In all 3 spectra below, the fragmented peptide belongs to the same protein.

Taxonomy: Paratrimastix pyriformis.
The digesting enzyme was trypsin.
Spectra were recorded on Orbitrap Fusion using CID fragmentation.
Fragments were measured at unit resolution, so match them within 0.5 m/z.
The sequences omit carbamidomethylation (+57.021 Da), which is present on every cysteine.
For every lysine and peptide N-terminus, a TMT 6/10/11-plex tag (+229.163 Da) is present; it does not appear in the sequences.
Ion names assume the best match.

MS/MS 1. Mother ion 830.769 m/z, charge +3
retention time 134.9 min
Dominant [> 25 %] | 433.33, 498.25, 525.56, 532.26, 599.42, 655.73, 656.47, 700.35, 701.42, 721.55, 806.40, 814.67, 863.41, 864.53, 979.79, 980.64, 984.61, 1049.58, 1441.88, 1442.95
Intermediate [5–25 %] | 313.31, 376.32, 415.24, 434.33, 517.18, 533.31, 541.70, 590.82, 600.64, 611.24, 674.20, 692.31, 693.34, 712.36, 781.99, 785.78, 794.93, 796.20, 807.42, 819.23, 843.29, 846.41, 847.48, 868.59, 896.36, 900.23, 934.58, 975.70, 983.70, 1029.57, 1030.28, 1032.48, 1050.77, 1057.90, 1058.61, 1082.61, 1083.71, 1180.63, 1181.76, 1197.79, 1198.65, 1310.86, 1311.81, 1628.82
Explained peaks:
* 376.32 = y1
* 433.33 = y2
* 532.26 = y3
* 692.31 = y4
* 806.40 = y5
* 863.41 = y6
* 1049.58 = y7
* 525.56 = y7++
* 1180.63 = y8
* 896.36 = y14++
* 700.35 = b5
* 868.59 = b7
* 1082.61 = b9
* 541.70 = b9++
* 1310.86 = b11
* 655.73 = b11++
* 1441.88 = b12
* 721.55 = b12++
* 814.67 = b13++
* 843.29 = b14++
* 900.23 = b15++
* 979.79 = b16++
* 1057.90 = b18++
* 846.41 = y6-NH3
* 1032.48 = y7-NH3
* 712.36 = b12-H2O++
* 599.42 = b4 or b10++
* 1029.57 = b17++ or y17-H2O++
* 434.33 = y2 isotope
* 533.31 = y3 isotope
* 693.34 = y4 isotope
* 701.42 = b5 isotope
* 807.42 = y5 isotope
* 864.53 = y6 isotope
* 1050.77 = y7 isotope
* 1083.71 = b9 isotope
* 1181.76 = y8 isotope
* 1311.81 = b11 isotope
* 1442.95 = b12 isotope
Candidate: ANALTPADVDLMWGNCVGK
Certainty: 99%
Alternatives: none

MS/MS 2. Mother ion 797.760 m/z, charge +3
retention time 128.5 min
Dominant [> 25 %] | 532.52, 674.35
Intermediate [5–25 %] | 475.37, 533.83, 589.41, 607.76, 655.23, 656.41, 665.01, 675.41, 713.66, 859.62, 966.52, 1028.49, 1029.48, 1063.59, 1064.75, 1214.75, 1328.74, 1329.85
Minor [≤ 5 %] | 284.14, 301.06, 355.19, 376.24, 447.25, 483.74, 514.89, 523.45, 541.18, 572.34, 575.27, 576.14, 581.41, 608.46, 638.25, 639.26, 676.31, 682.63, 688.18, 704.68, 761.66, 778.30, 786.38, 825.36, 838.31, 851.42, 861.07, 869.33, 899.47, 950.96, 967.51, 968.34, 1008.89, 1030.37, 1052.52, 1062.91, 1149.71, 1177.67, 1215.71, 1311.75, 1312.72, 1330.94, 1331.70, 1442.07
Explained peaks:
* 376.24 = y1
* 475.37 = y2
* 966.52 = y6
* 1063.59 = y7
* 532.52 = y7++
* 1177.67 = y8
* 589.41 = y8++
* 682.63 = y9++
* 859.62 = y12++
* 674.35 = b4
* 899.47 = b6
* 1028.49 = b7
* 1214.75 = b8
* 607.76 = b8++
* 1328.74 = b9
* 665.01 = b9++
* 713.66 = b10++
* 851.42 = y5-H2O
* 1311.75 = b9-NH3
* 675.41 = b4 isotope
* 967.51 = y6 isotope
* 1029.48 = b7 isotope
* 1064.75 = y7 isotope
* 1215.71 = b8 isotope
* 1312.72 = b9-NH3 isotope
* 1329.85 = b9 isotope
Candidate: LMTVPQEWNPPACYVK
Certainty: 99%
Alternatives: none

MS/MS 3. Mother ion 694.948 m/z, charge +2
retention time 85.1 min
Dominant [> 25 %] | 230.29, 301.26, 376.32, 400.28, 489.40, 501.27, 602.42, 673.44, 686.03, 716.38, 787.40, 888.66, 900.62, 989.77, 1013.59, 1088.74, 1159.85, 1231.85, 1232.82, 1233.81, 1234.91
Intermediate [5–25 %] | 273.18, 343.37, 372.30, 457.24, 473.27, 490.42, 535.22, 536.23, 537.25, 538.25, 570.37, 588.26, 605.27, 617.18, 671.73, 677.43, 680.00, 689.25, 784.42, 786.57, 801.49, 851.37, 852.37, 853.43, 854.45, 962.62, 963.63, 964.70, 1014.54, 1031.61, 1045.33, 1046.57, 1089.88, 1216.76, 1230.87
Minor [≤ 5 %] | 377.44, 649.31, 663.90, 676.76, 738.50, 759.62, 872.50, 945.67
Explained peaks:
* 376.32 = y1
* 489.40 = y2
* 602.42 = y3
* 673.44 = y4
* 801.49 = y5
* 888.66 = y6
* 989.77 = y7
* 1088.74 = y8
* 301.26 = b1
* 400.28 = b2
* 501.27 = b3
* 588.26 = b4
* 716.38 = b5
* 787.40 = b6
* 900.62 = b7
* 1013.59 = b8
* 784.42 = y5-NH3
* 570.37 = b4-H2O
* 273.18 = a1
* 372.30 = a2
* 473.27 = a3
* 872.50 = a7
* 686.03 = precursor-H2O++
* 377.44 = y1 isotope
* 490.42 = y2 isotope
* 1014.54 = b8 isotope
* 1089.88 = y8 isotope
Candidate: AVTSQALLK
Certainty: 99%
Alternatives: none

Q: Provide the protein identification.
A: Ubiquitin hydrolase (PAPYR_2143, A0ABQ8UTZ8).

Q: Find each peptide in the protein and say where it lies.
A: LMTVPQEWNPPACYVK (187-202), ANALTPADVDLMWGNCVGK (372-390), AVTSQALLK (439-447).

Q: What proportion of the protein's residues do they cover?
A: 44 of the 1074 residues, or 4%.